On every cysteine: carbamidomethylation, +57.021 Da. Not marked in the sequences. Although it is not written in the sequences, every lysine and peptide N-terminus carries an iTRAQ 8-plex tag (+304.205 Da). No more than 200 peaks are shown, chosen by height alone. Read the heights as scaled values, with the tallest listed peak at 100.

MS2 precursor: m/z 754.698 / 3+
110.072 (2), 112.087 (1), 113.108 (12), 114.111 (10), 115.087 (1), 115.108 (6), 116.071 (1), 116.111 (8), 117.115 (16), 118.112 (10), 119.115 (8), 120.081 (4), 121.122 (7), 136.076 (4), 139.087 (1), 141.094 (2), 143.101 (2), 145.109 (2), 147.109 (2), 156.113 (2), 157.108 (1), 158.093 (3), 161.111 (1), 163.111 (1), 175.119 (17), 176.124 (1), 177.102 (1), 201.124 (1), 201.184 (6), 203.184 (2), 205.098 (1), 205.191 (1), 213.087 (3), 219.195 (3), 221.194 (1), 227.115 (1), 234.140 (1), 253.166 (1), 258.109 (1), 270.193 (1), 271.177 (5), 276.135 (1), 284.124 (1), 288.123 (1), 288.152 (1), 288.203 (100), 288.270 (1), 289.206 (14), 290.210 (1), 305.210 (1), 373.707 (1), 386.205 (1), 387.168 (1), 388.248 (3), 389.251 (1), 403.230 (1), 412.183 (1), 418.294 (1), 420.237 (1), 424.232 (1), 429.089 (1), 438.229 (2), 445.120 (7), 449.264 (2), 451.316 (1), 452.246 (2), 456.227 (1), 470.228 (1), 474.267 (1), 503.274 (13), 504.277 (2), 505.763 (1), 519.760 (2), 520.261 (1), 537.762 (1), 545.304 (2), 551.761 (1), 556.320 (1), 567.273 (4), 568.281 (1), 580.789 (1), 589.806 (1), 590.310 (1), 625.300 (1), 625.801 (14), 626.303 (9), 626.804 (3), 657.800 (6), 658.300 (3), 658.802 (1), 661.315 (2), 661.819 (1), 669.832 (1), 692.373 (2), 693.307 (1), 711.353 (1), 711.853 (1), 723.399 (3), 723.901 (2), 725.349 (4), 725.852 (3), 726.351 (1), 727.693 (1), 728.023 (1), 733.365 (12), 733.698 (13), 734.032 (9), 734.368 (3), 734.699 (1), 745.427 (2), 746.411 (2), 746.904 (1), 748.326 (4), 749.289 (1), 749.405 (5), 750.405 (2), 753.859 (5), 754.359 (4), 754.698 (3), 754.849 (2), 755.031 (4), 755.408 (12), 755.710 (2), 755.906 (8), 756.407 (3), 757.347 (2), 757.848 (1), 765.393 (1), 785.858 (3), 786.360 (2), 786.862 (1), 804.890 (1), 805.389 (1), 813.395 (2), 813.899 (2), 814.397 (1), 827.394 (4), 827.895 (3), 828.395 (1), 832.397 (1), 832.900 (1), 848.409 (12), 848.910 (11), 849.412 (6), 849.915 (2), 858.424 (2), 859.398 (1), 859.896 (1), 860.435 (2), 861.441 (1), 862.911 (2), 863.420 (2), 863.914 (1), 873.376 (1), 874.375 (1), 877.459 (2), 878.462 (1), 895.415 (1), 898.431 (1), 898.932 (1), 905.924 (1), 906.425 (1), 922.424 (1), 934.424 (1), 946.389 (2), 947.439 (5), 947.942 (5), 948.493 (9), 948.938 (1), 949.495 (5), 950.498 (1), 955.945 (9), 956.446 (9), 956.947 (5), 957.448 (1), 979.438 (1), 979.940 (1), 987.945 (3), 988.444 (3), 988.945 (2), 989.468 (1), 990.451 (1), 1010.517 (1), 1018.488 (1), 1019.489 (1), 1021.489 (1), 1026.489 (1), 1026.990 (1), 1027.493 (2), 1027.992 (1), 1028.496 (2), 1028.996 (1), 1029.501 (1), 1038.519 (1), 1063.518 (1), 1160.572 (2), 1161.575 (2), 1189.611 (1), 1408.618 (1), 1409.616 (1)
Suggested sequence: M(+15.99)DSREYPDAQGFAADIR
ID confidence: confident, 99%
Monoisotopic mass: 2261.0690 Da | From protein: Brd3 protein (Brd3, A0A0G2K5C4) | Position in protein: 365-381 | Precursor neutral mass: 2261.072 Da | Order not fixed by the main ion series: R4-E5
Fragment matches: R-NH3 immonium (112.09) | reporter ion (113.11) | reporter ion (114.11) | reporter ion (115.11) | reporter ion (116.11) | reporter ion (117.12) | reporter ion (118.11) | reporter ion (119.12) | reporter ion (121.12) | Y immonium (136.08) | y1-H2O (157.11) | y1-NH3 (158.09) | y1 (175.12) | y1 isotope (176.12) | internal GF-CO (177.10) | internal GF (205.10) | internal PD (213.09) | internal AAD (258.11) | y2-H2O (270.19) | y2-NH3 (271.18) | internal GFA (276.14) | internal PDA (284.12) | y2 (288.20) | y2 isotope (289.21) | y2 2nd isotope (290.21) | whole tag (305.21) | y3-NH3 (386.21) | y3 (403.23) | internal PDAQ (412.18) | b1 (452.25) | b5++ (470.23) | y4 (474.27) | b2-CH4SO (503.27) | b2-CH4SO isotope (504.28) | y5 (545.30) | b6++ (551.76) | b2 (567.27) | b2 isotope (568.28) | y11++ (580.79) | b3-CH4SO (590.31) | b8++ (657.80) | b8++ isotope (658.30) | b8++ 2nd isotope (658.80) | y6 (692.37) | p-CH4SO+++ (733.37) | p-CH4SO+++ isotope (733.70) | p-CH4SO+++ 2nd isotope (734.03) | p-CH4SO+++ 3rd isotope (734.37) | b4-CH4SO (746.41) | p+++ (754.70) | p+++ isotope (755.03) | b10++ (757.35) | b10++ isotope (757.85) | b11++ (785.86) | b11++ isotope (786.36) | b11++ 2nd isotope (786.86) | y14++ (804.89) | y14++ isotope (805.39) | y15++ (848.41) | y15++ isotope (848.91) | y15++ 2nd isotope (849.41) | y15++ 3rd isotope (849.92) | b12++ (859.40) | b12++ isotope (859.90) | y8-NH3 (860.44) | y8-NH3 isotope (861.44) | y8 (877.46) | y8 isotope (878.46) | y16++ (905.92) | y16++ isotope (906.43) | b5-NH3 (922.42) | y9 (948.49) | y9 isotope (949.50) | y9 2nd isotope (950.50) | b15-NH3++ (979.44) | b15-NH3++ isotope (979.94) | b15++ (987.95) | b15++ isotope (988.44) | b15++ 2nd isotope (988.95) | b6-CH4SO (1038.52) | y10 (1063.52) | y11 (1160.57) | y11 isotope (1161.58)

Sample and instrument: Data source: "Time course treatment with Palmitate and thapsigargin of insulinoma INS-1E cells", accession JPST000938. Taxon: Rattus rattus. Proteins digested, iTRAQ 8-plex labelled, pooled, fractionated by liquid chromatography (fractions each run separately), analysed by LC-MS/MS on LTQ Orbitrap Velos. Experimental condition: material: INS-1E insulinoma cells; strain: INS-1E. For digestion, trypsin was used. Data were collected with HCD fragmentation on LTQ Orbitrap Velos.